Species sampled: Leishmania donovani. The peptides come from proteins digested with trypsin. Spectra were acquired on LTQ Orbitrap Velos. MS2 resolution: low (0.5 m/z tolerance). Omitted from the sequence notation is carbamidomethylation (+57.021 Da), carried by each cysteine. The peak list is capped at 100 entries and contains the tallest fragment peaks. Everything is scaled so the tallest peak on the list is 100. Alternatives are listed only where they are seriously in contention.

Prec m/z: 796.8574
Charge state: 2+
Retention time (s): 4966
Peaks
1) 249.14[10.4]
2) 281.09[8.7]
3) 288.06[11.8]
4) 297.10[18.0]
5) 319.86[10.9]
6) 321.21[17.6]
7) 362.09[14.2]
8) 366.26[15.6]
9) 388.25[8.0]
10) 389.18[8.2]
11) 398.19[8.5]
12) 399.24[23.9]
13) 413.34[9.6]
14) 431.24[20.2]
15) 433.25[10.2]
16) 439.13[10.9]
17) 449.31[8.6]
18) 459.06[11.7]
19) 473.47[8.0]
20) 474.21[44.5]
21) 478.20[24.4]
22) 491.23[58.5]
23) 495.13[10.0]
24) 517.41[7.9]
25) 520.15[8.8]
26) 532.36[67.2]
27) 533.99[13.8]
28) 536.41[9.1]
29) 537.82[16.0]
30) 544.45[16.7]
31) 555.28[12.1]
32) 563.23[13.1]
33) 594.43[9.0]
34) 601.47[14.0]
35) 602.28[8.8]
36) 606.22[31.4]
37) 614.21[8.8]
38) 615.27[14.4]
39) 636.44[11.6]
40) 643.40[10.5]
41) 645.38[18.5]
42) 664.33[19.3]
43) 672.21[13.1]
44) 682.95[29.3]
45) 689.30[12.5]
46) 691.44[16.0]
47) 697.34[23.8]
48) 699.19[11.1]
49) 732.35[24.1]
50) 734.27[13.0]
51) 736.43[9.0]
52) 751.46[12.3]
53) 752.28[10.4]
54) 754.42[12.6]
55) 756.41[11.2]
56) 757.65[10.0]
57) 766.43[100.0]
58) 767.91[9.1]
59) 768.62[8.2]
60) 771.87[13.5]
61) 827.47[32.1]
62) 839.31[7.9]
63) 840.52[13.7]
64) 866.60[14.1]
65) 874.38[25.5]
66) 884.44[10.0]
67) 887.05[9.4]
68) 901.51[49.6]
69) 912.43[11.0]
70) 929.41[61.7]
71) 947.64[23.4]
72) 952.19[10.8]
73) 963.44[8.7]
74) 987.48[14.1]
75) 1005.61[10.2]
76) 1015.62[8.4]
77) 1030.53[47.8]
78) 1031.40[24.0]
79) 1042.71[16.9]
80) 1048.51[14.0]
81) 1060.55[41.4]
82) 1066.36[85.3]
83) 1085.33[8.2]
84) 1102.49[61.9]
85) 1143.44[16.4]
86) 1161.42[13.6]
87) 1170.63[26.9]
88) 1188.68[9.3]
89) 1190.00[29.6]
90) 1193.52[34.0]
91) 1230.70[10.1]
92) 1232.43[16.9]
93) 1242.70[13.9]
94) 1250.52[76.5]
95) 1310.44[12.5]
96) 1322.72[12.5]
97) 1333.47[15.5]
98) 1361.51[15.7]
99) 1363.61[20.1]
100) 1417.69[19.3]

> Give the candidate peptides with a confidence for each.
IDLGQHYCDQMGR [99%]

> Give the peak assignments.
y4 (491.23), y5 +D (606.22), y6 +C (766.43), y7 +Y (929.41), y8 +H (1066.36), y11++ +LGQ (682.95), b4 (399.24), b6 +QH (664.33), b7 +Y (827.47), b8 +C (987.48), b9 +D (1102.49), b11 +QM (1361.51), y4-NH3 (474.21)

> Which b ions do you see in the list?
b4, b6, b7, b8, b9 and b11.